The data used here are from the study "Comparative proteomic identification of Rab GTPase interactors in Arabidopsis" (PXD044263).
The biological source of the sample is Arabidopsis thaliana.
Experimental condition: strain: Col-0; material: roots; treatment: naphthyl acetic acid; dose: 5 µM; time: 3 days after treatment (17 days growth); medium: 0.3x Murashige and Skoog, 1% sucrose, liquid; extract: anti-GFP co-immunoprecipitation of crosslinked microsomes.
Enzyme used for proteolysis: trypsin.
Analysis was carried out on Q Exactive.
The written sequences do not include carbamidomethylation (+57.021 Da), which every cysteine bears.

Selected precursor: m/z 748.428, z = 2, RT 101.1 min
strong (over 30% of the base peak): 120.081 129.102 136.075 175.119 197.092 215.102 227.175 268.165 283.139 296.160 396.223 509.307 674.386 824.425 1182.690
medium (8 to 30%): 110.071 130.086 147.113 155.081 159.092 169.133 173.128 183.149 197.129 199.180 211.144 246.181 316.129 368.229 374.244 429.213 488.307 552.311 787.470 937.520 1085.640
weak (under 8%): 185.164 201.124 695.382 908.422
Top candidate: (ac)-ATVPGQLIWEIVK
Probability correct: 0.99
Modifications: acetylation on the N-terminus
Calculated mass: 1494.8446 Da
Backbone bonds with an ion: 8 of 12
Measured neutral mass: 1494.841 Da
Residues whose order the peaks leave open: A1-T2, G5-L7, E10-I11
Fragment assignments: b2-H2O = 197.092; internal PGQ = 283.139; b2 = 215.102; internal PGQL = 396.223; y1-H2O = 129.102; y10 = 1182.690; y5 = 674.386; b3-H2O = 296.160; internal PGQLI = 509.307; y1 = 147.113; internal IWE = 429.213; y1-NH3 = 130.086; imm W = 159.092; y6 = 787.470; y2 = 246.181; y9 = 1085.640; y4 = 488.307; internal PGQLIW = 695.382